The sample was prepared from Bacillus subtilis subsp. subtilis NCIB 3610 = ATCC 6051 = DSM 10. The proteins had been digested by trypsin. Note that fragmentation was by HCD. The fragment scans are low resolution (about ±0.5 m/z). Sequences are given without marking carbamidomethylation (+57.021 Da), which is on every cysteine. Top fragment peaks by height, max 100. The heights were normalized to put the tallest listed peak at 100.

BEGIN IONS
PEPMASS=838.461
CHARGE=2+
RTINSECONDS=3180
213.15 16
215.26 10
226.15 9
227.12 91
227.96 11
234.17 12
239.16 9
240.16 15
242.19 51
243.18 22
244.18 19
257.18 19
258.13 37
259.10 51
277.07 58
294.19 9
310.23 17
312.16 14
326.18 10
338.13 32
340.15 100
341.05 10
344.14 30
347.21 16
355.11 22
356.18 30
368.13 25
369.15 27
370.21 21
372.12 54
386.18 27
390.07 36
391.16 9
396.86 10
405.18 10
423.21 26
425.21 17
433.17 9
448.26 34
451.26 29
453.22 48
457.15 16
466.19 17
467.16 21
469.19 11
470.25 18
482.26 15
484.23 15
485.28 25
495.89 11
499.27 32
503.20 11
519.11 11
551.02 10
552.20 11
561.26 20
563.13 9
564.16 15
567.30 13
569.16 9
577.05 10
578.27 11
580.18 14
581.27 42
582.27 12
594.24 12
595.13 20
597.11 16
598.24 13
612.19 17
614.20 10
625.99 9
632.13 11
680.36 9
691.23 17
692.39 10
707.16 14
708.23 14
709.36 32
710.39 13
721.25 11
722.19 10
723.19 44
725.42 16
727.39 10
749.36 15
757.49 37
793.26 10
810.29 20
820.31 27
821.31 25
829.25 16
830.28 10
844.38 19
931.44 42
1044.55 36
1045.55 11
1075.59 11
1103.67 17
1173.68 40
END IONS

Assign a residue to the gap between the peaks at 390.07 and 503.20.
Between the peaks lies a gap of 113.13, matching leucine or isoleucine (L/I), for which the residue mass is 113.08.

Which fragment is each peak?
234.17 (y(2) +SK) | 347.21 (y(3) +L) | 448.26 (y(4) +T) | 561.26 (y(5) +I) | 757.49 (y(7) +PV) | 931.44 (y(9) +SS) | 1044.55 (y(10) +L) | 1173.68 (y(11) +E) | 277.07 (b(2) +EM(ox)) | 390.07 (b(3) +I) | 503.20 (b(4) +L) | 259.10 (b(2)-H2O) | 372.12 (b(3)-H2O) | 485.28 (b(4)-H2O) | 614.20 (b(5)-H2O) | 727.39 (b(6)-H2O) | 391.16 (b(3) iso1) | 1045.55 (y(10) iso1)

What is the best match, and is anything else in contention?
EM(ox)ILELSSPVITLSK
Confidence in the match: 99%